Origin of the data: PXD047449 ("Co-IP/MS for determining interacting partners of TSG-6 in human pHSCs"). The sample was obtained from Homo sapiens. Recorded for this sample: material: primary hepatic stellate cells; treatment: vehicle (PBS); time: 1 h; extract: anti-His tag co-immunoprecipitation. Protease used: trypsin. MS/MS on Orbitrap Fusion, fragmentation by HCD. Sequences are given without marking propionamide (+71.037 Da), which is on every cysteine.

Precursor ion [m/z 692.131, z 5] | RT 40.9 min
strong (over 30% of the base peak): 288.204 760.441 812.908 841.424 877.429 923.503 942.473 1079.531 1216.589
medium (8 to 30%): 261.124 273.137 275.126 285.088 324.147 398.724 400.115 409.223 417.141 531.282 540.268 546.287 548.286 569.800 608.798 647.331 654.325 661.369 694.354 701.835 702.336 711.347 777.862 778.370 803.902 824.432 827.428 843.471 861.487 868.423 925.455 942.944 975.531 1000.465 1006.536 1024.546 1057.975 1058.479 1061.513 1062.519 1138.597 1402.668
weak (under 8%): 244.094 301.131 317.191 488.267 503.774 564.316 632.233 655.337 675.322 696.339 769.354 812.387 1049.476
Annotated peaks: nothing assigned
Best candidate: unidentified
Measured neutral mass: 3455.619 Da